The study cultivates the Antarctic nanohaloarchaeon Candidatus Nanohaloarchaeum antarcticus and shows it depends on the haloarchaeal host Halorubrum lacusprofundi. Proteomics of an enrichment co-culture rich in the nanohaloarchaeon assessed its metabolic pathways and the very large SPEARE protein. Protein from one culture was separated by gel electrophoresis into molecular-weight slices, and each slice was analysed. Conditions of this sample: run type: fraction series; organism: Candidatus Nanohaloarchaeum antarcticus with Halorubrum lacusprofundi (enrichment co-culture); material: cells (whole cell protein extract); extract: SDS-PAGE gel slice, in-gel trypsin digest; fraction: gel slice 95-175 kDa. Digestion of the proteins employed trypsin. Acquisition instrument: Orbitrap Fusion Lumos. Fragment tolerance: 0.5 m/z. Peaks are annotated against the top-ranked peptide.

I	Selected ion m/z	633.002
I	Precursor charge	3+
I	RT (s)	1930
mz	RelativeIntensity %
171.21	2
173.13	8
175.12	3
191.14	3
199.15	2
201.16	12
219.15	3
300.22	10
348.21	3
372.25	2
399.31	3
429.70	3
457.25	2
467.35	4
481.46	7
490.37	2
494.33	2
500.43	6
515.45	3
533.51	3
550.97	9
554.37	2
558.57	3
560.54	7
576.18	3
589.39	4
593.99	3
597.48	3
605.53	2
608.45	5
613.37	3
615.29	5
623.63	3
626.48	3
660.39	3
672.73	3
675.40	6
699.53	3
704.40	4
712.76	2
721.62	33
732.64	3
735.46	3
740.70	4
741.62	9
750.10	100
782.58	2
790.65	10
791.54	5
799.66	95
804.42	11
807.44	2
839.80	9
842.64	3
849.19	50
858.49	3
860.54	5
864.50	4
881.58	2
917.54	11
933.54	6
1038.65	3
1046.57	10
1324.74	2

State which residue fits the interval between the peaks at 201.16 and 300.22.
The residue mass of valine (V) is 99.07, which matches the gap of 99.06.

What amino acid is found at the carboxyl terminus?
It is arginine (R).

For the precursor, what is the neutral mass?
The value is 1895.984 Da, the product of (m/z − 1.00728) and 3.

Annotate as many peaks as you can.
175.12: y1
558.57: y5
858.49: y7
550.97: y9++
608.45: y10++
750.10: y13++
799.66: y14++
849.19: y15++
201.16: b2
300.22: b3
704.40: y6-NH3
790.65: y14-H2O++
173.13: a2
721.62: y12++ or y6

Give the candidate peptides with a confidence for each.
  SLVVGPEDLEHYAGVRR (high, 99%)

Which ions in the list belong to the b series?
b2 and b3.

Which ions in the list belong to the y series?
y1, y5, y7, y9, y10, y13, y14 and y15.

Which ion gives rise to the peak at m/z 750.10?
m/z 750.10 corresponds to y13++, i.e. the last 13 residues (GPEDLEHYAGVRR), charge 2+.

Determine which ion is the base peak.
The ion y13++ gives the peak at m/z 750.10; it corresponds to the last 13 residues (GPEDLEHYAGVRR), charge 2+.